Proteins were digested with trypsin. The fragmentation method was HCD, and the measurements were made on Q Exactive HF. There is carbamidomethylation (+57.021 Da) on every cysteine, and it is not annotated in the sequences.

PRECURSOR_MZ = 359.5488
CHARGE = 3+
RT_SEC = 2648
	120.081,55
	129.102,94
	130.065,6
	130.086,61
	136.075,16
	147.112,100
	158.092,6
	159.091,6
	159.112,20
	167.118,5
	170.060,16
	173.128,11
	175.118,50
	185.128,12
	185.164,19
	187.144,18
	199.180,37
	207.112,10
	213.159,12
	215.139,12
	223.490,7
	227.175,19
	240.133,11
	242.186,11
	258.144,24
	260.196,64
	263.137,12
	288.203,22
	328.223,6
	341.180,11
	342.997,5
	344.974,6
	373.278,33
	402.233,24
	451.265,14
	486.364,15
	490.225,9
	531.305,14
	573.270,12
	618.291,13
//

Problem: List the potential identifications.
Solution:
1) KETMTLILK	0.99

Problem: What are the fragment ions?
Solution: y1-H2O at 129.102, y1-NH3 at 130.086, y1 at 147.112, y3++ at 187.144, b2-H2O at 240.133, y2-H2O at 242.186, b2 at 258.144, y2 at 260.196, internal TLI at 328.223, b3-H2O at 341.180, y3 at 373.278, y4 at 486.364, b4 at 490.225, b5-H2O at 573.270

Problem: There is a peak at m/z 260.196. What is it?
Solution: The peak at m/z 260.196 is y2: the last 2 residues (LK), charge 1+.

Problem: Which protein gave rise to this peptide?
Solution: Ribosomal protein S6 kinase alpha-1 (Rps6ka1, P18653), residues 257 to 265.